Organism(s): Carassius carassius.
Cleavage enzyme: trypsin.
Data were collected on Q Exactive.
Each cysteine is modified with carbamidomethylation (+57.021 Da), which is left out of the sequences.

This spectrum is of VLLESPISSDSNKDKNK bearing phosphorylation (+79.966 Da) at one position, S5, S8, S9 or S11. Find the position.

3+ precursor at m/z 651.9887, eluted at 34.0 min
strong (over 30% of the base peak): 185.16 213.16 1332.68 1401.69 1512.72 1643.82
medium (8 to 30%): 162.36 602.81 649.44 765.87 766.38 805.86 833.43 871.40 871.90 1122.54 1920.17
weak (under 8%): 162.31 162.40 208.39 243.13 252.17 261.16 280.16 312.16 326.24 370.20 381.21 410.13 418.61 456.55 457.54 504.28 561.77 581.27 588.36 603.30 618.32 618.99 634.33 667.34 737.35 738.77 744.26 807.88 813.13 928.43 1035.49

S5 is the site: VLLES[+79.9663]PISSDSNKDKNK. y10++ at 561.77, y10+ at 1122.54 and y12+ at 1332.68 will fit S5 but will not fit S8. The signal assigned to y9+ at 1035.49, y10+ at 1122.54 and y12+ at 1332.68 is compatible with S5 and not with S9. y9+ at 1035.49, y10+ at 1122.54 and y12+ at 1332.68 can be explained by S5 but not by S11.

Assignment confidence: high
Ion assignments:
185.16 → a2+
213.16 → b2+
243.13 → int. LE
261.16 → y2+
326.24 → b3+
410.13 → int. LES[+79.9663]
504.28 → y4+
561.77 → y10++
581.27 → y15+++
618.32 → y11++
765.87 → y14-H3PO4++
805.86 → y14-H2O++
871.40 → y15++
1035.49 → y9+
1122.54 → y10+
1332.68 → y12+
1401.69 → y13-H3PO4+
1643.82 → y15-H3PO4+